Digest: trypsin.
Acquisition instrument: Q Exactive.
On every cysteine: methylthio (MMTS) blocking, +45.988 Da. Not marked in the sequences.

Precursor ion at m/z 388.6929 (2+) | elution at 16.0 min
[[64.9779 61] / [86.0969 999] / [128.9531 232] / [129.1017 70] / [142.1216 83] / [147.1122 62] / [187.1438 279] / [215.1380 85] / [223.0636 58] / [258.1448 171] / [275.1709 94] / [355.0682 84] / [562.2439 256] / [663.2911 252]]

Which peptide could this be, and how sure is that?
LTGDDQK
Posterior probability: 0.99

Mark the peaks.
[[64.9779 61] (none) / [86.0969 999] (imm(L/I)) / [128.9531 232] (none) / [129.1017 70] (y(1)-H2O) / [142.1216 83] (none) / [147.1122 62] (y(1)) / [187.1438 279] (a(2)) / [215.1380 85] (b(2)) / [223.0636 58] (none) / [258.1448 171] (y(2)-NH3) / [275.1709 94] (y(2)) / [355.0682 84] (none) / [562.2439 256] (y(5)) / [663.2911 252] (y(6))]

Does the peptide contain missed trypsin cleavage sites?
Count: 0.